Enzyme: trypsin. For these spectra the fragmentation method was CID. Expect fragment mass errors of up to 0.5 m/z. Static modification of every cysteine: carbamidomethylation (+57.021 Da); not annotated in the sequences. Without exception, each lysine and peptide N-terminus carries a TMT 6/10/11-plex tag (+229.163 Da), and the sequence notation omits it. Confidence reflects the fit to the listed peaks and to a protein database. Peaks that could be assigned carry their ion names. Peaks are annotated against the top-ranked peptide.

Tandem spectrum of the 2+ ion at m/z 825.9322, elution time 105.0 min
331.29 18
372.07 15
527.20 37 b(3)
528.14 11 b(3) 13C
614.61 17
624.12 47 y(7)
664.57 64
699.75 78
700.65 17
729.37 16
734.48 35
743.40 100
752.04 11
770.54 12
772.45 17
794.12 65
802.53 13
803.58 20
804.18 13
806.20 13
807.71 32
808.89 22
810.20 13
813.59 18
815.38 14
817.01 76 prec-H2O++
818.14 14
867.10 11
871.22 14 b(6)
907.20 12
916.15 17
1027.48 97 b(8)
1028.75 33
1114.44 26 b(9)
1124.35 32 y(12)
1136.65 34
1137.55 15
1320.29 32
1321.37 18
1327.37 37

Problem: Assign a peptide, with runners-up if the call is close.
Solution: {"TPVDQTGVSGGVASF": "99%"}

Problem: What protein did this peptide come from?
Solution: Receptor-type tyrosine-protein phosphatase delta (PTPRD, P23468, Homo sapiens), residues 29 to 43 (not unique: other genes encoding it, 1).

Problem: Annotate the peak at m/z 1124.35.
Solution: Peak m/z 1124.35 -> y(12): the last 12 residues (DQTGVSGGVASF), charge 1+.